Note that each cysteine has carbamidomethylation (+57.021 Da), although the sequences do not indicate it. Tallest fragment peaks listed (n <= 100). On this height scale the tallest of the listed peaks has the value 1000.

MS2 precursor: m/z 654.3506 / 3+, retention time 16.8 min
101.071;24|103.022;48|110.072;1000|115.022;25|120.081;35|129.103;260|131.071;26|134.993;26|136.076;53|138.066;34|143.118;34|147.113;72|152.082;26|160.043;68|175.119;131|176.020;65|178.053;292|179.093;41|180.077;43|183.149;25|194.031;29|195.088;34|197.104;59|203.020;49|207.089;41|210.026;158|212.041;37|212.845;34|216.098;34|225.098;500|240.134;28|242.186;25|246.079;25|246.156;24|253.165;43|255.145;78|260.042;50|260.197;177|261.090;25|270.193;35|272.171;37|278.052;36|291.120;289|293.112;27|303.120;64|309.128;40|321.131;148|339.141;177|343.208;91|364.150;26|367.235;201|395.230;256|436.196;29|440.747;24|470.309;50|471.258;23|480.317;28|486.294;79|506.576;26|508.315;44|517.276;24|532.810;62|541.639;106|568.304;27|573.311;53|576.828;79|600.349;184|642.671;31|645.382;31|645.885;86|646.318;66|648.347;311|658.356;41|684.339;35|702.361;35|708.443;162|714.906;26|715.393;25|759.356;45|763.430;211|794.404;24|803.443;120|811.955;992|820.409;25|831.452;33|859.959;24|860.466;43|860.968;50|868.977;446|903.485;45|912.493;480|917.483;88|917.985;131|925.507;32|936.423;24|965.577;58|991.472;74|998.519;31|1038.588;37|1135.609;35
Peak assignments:
m/z 175.119: y1 +R
m/z 272.171: y2 +P
m/z 576.828: y11(2+)
m/z 658.356: y12(2+) +Y
m/z 714.906: y13(2+) +L
m/z 763.430: y14(2+) +P
m/z 811.955: y15(2+) +P
m/z 541.639: y15(3+)
m/z 868.977: y16(2+) +N
m/z 912.493: y17(2+) +S
m/z 225.098: b2 +HS
m/z 339.141: b3 +N
m/z 436.196: b4 +P
m/z 255.145: y2-NH3
m/z 803.443: y15-NH3(2+)
m/z 860.466: y16-NH3(2+)
m/z 903.485: y17-H2O(2+)
m/z 207.089: b2-H2O
m/z 321.131: b3-H2O
m/z 197.104: a2
m/z 648.347: parent-H2O(3+)
m/z 471.258: PPLY internal
m/z 110.072: immonium H
m/z 136.076: immonium Y
m/z 860.968: y16-NH3(2+) isotope
Best match: HSNPPLYPSRPSVGTVPR
Reliability: near certain
Modified residues: none
Calculated monoisotopic mass: 1960.0279 Da
Error: +1.1 ppm
Intensity explained: 53%
Bond coverage: 9 of 17
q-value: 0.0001
From protein: Disks large homolog 5 (DLG5, Q8TDM6)
Organism: Homo sapiens
Order not fixed by the main ion series: P8-V16

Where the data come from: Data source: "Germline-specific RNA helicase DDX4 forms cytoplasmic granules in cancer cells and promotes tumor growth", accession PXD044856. The sample originates from Homo sapiens. Immunoprecipitation with anti-DDX4 or control IgG; peptides separated on a 15 cm C18 nano-column with a 40 min gradient on Easy-nLC1200 coupled to Q Exactive HF, data-dependent top-10 HCD. Sample details: treatment: anti-DDX4 immunoprecipitation; extract: immunoprecipitate. Digestion was done with trypsin. Which fragmentation method? HCD.